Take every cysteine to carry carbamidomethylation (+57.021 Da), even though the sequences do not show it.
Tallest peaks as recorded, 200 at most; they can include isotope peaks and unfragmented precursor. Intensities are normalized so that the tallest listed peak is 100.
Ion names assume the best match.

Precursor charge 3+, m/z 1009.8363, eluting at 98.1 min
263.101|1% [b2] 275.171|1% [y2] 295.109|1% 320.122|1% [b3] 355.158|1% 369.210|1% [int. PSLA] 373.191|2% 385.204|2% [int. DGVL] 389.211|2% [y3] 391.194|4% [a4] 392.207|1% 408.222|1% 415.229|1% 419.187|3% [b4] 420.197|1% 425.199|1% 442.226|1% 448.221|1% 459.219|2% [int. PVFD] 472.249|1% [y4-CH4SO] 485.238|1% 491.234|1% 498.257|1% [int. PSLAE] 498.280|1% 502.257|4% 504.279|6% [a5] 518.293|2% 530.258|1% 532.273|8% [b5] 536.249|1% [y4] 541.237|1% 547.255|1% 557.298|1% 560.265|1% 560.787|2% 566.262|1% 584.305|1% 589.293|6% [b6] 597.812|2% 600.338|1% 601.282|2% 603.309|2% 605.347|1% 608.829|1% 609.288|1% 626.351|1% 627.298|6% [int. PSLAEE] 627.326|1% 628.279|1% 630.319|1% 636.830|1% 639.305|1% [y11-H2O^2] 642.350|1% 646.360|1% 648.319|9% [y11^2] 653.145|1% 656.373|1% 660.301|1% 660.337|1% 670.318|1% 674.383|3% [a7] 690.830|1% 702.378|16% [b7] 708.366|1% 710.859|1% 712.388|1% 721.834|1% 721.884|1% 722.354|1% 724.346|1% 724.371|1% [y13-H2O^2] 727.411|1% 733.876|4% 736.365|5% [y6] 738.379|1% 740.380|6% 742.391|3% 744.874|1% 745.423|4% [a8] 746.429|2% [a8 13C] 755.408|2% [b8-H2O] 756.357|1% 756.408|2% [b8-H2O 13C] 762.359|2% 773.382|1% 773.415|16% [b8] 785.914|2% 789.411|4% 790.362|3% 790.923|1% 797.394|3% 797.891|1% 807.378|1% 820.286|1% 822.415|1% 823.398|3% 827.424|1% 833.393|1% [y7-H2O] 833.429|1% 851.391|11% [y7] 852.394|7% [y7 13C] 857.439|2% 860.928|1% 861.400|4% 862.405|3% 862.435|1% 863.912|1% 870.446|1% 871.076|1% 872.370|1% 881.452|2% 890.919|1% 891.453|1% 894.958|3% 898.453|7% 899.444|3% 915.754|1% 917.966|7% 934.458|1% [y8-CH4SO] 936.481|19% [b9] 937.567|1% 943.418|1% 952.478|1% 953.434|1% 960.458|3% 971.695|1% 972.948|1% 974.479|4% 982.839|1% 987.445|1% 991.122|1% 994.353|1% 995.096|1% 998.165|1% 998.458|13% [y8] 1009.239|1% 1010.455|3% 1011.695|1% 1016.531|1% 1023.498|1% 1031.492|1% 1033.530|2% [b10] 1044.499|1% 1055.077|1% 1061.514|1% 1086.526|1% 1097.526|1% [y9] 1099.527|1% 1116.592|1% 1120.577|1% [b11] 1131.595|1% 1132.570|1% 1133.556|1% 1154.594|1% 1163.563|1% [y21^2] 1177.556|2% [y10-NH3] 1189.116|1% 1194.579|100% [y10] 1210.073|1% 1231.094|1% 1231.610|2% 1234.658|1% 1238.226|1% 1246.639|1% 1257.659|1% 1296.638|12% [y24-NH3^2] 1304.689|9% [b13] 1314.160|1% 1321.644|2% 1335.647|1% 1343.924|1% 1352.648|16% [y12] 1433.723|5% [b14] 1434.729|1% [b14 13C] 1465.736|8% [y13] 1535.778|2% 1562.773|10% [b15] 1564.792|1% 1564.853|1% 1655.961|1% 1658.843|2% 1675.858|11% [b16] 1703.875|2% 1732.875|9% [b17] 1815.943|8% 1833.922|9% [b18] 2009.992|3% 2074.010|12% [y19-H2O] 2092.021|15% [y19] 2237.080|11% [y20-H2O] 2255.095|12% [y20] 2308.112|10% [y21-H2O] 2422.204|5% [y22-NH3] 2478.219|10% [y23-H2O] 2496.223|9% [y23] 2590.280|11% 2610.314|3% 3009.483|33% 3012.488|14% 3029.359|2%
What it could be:
  FDGVLGLAYPSLAEELGTPVFDSIM(+15.99)NQK - 99%
PTMs: oxidation on M25 | Molecular formula: C137H211N31O44S | Precursor error: -2.5 ppm | Explained intensity: 62% | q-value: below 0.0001 | Measured neutral mass: 3026.487 Da

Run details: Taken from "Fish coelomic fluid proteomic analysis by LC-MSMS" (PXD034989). enzyme=trypsin. Instrument: timsTOF Pro.